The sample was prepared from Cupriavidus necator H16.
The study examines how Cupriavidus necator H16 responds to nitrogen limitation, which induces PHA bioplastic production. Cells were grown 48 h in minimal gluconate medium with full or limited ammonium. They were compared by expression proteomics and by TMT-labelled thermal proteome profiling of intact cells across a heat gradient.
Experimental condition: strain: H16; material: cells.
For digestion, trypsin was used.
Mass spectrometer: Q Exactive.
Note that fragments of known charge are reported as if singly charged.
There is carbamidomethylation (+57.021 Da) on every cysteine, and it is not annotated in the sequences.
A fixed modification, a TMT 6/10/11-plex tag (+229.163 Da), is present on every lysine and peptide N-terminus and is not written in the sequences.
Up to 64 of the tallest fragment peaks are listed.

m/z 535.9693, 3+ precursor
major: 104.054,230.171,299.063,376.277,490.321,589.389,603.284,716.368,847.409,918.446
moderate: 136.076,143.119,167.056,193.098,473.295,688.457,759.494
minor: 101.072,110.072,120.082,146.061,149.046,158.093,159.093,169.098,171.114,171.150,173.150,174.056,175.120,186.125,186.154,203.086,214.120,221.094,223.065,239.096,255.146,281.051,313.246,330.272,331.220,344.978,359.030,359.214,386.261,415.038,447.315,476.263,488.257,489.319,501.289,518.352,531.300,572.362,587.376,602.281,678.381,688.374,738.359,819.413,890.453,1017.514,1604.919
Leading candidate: EEDIMAVVNK - confident
Elemental formula: C64[13C]8H122N14[15N]2O22S
Calculated mass: 1604.8849 Da
Precursor error: +0.7 ppm
Matched intensity: 76%
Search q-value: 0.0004
Taxon: Cupriavidus necator
Precursor neutral mass: 1604.886 Da
What each peak is: 104.054 [imm(M)] | 143.119 [AV-CO internal] | 171.114 [AV internal] | 186.125 [VN-CO internal] | 203.086 [MA internal] | 214.120 [VN internal] | 230.171 [tag ion] | 331.220 [a1] | 359.214 [b1] | 376.277 [y1] | 473.295 [y2-NH3] | 488.257 [b2] | 490.321 [y2] | 572.362 [y3-NH3] | 589.389 [y3] | 603.284 [b3] | 688.374 [a4] | 688.457 [y4] | 716.368 [b4] | 759.494 [y5] | 819.413 [a5] | 847.409 [b5] | 890.453 [a6] | 918.446 [b6] | 1017.514 [b7]